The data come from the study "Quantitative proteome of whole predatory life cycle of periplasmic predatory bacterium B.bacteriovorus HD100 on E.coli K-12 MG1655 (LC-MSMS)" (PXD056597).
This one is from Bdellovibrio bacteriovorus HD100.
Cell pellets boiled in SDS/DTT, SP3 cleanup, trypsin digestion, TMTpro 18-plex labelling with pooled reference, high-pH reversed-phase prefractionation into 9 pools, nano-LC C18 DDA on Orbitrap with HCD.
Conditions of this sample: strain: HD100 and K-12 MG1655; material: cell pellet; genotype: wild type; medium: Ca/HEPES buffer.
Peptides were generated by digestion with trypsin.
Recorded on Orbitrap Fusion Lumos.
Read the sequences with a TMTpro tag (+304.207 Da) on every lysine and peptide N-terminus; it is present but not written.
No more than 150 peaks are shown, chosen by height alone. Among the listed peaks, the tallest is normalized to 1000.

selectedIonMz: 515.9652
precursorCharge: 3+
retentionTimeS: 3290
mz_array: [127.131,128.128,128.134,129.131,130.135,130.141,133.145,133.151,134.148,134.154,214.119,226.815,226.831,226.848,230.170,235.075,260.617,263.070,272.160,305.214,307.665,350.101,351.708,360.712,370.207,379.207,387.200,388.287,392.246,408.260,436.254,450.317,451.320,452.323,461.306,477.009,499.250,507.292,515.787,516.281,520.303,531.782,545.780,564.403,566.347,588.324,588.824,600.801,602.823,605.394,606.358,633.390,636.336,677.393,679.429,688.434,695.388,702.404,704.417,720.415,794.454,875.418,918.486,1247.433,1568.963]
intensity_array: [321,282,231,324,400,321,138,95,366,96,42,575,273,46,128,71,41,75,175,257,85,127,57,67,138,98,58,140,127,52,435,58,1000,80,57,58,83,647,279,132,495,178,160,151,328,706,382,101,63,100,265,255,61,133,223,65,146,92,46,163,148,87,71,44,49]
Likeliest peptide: SQLSM[Oxidation]DLK
Est. probability: 99%
Close rivals: -
PTMs: oxidation on M5
Chemical formula: C54[13C]14H118N12[15N]4O21S
Theoretical neutral mass: 1544.8729 Da
Cleavages seen: 7 of 7
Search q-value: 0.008
Taxon: Bdellovibrio bacteriovorus
Measured neutral mass: 1544.874 Da
Order not fixed by the main ion series: none
Matched peaks: 451.320 y1; 564.403 y2; 679.429 y3; 392.246 b1; 520.303 b2; 633.390 b3; 720.415 b4; 702.404 b4-18; 918.486 b6-64; 605.394 a3; 350.101 SM[Oxidation]D internal; 305.214 whole tag; 127.131 reporter ion; 128.128 reporter ion; 128.134 reporter ion; 129.131 reporter ion; 130.135 reporter ion; 130.141 reporter ion; 133.145 reporter ion; 133.151 reporter ion; 134.148 reporter ion; 134.154 reporter ion; 452.323 y1 isotope